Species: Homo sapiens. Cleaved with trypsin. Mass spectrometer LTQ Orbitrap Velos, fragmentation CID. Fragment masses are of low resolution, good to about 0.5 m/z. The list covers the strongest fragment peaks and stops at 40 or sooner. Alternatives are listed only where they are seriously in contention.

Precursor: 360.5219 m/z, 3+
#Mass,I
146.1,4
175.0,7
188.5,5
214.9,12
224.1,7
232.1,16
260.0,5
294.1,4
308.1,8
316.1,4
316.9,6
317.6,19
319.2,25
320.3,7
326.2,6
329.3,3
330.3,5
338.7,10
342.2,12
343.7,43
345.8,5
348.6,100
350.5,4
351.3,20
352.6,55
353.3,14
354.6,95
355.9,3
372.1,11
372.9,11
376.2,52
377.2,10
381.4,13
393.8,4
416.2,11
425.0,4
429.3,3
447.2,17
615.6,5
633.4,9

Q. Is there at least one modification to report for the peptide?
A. The answer is no.

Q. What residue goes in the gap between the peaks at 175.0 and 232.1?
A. The difference is 57.1, which corresponds to glycine (G), residue mass 57.0.

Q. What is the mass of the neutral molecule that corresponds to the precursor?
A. 1078.544 Da, which is the difference m/z − 1.00728 multiplied by 3.

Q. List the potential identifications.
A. GLHLPDAGSGR
Reliability: confident
Other candidates: nothing close

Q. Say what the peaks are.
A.
| m/z | ion |
|---|---|
| 175.0 | y1+ |
| 224.1 | y5++ |
| 232.1 | y2+ |
| 308.1 | b3+ |
| 317.6 | b6++ |
| 319.2 | y3+ |
| 330.3 | y7++ |
| 343.7 | b7-H2O++ |
| 352.6 | b7++ |
| 354.6 | precursor-H2O+++ |
| 372.1 | b8-H2O++ |
| 376.2 | y4+ |
| 377.2 | y4+ M+1 |
| 381.4 | b8++ |
| 447.2 | y5+ |
| 633.4 | b6+ |

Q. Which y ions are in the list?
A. y1, y2, y3, y4, y5 and y7.

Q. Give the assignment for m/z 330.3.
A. At m/z 330.3: y7++, corresponding to the last 7 residues (PDAGSGR), charge 2+.

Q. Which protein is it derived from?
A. Insulin gene enhancer protein ISL-2 (ISL2, Q96A47), residues 166 to 176.

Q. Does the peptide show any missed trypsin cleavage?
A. The peptide contains none.